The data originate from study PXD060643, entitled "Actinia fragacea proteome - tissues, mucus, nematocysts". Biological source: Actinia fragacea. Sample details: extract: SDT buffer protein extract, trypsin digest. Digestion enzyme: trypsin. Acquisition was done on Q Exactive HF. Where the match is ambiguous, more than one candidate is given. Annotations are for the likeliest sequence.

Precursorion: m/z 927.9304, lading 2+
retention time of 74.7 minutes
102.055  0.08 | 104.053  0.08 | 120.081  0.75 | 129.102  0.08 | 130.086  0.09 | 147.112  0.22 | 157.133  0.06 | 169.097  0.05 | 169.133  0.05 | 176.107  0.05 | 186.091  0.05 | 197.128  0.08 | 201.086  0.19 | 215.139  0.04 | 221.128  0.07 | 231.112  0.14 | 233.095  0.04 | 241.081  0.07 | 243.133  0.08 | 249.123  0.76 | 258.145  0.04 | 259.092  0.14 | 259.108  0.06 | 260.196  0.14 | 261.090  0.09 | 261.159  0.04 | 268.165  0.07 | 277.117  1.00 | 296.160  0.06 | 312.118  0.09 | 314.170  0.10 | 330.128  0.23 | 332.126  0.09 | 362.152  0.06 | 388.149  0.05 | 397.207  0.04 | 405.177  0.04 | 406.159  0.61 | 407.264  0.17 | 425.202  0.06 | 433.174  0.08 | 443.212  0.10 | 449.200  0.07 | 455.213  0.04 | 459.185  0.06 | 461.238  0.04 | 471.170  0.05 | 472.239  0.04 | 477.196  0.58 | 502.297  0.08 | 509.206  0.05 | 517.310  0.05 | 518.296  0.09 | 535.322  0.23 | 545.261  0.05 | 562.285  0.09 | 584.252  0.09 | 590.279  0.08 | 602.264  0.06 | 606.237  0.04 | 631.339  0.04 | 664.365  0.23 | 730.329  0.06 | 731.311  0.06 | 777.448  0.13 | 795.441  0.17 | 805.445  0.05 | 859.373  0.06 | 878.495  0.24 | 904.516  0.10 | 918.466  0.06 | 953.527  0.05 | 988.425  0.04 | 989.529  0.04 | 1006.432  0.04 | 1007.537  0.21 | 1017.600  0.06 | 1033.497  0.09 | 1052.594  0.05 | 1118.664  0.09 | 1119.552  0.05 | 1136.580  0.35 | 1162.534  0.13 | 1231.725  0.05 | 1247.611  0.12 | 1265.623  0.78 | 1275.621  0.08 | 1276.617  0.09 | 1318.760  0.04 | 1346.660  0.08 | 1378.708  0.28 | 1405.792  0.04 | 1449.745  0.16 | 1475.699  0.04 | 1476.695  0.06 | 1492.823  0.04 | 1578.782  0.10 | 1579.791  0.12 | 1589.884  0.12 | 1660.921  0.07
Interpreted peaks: {"249.123": "b2", "120.081": "F immonium", "147.112": "y1", "231.112": "b2-H2O", "1162.534": "y9", "314.170": "EAL internal", "443.212": "EALE internal", "130.086": "y1-NH3", "332.126": "MEA internal", "1033.497": "y8", "1276.617": "y10 13C", "129.102": "y1-H2O", "502.297": "y4", "104.053": "M immonium", "1346.660": "y11", "1275.621": "y10", "433.174": "TMEA internal", "102.055": "E immonium", "221.128": "a2", "918.466": "y7", "1476.695": "y12 13C", "362.152": "b3-H2O", "296.160": "EAL-H2O internal", "509.206": "b4", "631.339": "y5", "258.145": "y2-NH3", "1475.699": "y12"}
Sequences that fit:
* FTMEALEDTWENLQK (prob. 99%)
Mods: none; Molecular formula: C82H123N19O28S; Monoisotopic mass: 1853.8506 Da; Share of listed intensity explained: 28%; Observed mass: 1853.846 Da; Cleavage: one end was not made by the enzyme